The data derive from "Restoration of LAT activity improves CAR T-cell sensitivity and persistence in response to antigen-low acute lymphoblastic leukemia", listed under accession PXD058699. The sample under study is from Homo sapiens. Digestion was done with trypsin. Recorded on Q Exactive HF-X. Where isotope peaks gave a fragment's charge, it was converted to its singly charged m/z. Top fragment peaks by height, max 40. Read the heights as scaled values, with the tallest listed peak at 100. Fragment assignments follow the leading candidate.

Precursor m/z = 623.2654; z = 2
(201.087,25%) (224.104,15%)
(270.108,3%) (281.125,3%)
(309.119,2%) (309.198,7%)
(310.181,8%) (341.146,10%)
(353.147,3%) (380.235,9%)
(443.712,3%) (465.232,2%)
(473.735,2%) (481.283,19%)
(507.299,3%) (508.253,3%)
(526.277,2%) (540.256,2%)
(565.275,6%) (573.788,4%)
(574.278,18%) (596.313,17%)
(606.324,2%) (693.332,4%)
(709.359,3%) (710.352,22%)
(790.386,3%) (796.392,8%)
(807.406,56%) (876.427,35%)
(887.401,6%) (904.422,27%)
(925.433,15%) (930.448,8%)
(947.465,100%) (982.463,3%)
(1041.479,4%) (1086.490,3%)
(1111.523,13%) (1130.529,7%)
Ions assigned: b2+ at 201.087, y3+ at 309.198, b4-H3PO4+ at 341.146, y4+ at 380.235, y5+ at 481.283, precursor-H3PO4++ at 574.278, y6+ at 596.313, y7-NH3+ at 693.332, y7+ at 710.352, y8-NH3+ at 790.386, y8+ at 807.406, y9-H3PO4+ at 876.427, y10-H3PO4+ at 947.465
Candidates, best first:
1. AEAS(+79.97)PNDTAGAR(+6.02) - high, 99%
PTMs: phosphorylation on S4 and a heavy SILAC label on R12
Molecular formula: C39[13C]6H75N16O23P
Mass error: +2.6 ppm
Share of listed intensity explained: 67%
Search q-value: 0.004
Protein: Protein capicua homolog (CIC, Q96RK0)
Residues: 1606-1617
Organism: Homo sapiens
Precursor neutral mass: 1244.516 Da